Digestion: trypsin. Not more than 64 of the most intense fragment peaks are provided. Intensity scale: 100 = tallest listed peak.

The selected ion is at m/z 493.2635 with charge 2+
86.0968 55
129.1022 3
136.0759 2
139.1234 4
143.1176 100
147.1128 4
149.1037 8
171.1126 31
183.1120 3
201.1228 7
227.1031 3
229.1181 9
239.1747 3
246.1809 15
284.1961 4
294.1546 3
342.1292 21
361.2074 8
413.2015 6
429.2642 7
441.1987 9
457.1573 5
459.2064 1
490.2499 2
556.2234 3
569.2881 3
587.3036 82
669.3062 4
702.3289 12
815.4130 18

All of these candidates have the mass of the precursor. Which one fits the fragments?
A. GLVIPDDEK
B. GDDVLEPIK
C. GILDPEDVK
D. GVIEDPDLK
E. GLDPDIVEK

Option C: GILDPEDVK.

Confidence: 99%
Peaks accounted for: 86.0968 imm(L/I) | 129.1022 y1-H2O | 143.1176 a2 | 147.1128 y1 | 171.1126 b2 | 201.1228 internal LD-CO | 227.1031 internal PE | 229.1181 internal LD | 246.1809 y2 | 284.1961 b3 | 294.1546 y5²⁺ | 342.1292 internal DPE | 361.2074 y3 | 441.1987 internal PEDV | 457.1573 internal DPED | 490.2499 y4 | 569.2881 y5-H2O | 587.3036 y5 | 702.3289 y6 | 815.4130 y7